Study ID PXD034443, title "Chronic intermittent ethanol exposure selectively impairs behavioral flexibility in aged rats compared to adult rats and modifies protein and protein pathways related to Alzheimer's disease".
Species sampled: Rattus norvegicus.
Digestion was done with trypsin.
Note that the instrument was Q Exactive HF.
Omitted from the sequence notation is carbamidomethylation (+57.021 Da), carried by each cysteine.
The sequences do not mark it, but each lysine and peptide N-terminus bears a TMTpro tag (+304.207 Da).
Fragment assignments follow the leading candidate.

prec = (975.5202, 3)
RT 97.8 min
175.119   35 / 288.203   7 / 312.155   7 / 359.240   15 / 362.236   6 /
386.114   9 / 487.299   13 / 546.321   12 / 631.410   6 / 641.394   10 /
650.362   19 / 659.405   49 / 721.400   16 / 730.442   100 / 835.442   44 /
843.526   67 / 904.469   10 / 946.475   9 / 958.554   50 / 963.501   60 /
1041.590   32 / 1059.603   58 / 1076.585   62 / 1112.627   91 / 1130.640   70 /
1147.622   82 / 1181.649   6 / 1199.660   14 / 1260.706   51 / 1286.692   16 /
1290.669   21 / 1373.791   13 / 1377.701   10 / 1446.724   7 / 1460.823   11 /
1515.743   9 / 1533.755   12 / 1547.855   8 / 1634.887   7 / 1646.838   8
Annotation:
* 175.119 = y1
* 288.203 = y2
* 359.240 = y3
* 487.299 = y4
* 650.362 = y5
* 721.400 = y6
* 835.442 = y7
* 963.501 = y8
* 1076.585 = y9
* 1147.622 = y10
* 1260.706 = y11
* 1373.791 = y12
* 1460.823 = y13
* 1547.855 = y14
* 1634.887 = y15
* 362.236 = b1
* 546.321 = b3
* 659.405 = b4
* 730.442 = b5
* 843.526 = b6
* 958.554 = b7
* 1059.603 = b8
* 1130.640 = b9
* 1290.669 = b10
* 1377.701 = b11
* 946.475 = y8-NH3
* 641.394 = b4-H2O
* 1041.590 = b8-H2O
* 1112.627 = b9-H2O
* 1446.724 = b12-H2O
* 1533.755 = b13-H2O
* 1646.838 = b14-H2O
* 631.410 = a4
Candidates: {"GPSIALDTACSSSLLALQNAYQAIR": 0.99}
PTMs: only the fixed ones
Molecular formula: C120[13C]7H211N33[15N]2O41S
Explained intensity: 94%
Bond coverage: 23 of 24
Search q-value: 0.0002
Stretches of unproven order: P2-S3